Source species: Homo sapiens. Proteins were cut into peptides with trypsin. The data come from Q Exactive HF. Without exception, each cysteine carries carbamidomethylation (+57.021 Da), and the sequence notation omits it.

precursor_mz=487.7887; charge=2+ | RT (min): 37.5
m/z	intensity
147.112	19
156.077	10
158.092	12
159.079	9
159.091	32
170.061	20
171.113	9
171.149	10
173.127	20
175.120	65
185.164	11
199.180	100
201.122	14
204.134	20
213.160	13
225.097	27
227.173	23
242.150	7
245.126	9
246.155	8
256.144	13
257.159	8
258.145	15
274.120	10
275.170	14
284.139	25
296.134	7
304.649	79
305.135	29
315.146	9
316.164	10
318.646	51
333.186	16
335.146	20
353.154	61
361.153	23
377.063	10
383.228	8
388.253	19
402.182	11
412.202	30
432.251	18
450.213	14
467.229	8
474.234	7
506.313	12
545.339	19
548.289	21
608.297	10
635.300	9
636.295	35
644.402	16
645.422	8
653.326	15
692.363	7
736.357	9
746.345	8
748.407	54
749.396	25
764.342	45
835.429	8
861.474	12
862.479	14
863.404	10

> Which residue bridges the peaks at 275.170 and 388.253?
The peaks are 113.083 apart, matching leucine or isoleucine (L/I) with residue mass 113.084.

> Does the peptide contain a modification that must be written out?
The answer is no.

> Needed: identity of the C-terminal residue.
K, lysine.

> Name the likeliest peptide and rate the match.
  LLSLCLQK: 99%

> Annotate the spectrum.
199.180 [a2], 748.407 [y6], 227.173 [b2], 361.153 [int. SLC], 548.289 [y4], 147.112 [y1], 388.253 [y3], 258.145 [y2-NH3], 275.170 [y2], 861.474 [y7], 257.159 [y2-H2O], 474.234 [int. LSLC]

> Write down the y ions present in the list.
y1, y2, y3, y4, y6 and y7.

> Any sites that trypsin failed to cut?
No missed sites.

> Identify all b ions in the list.
b2.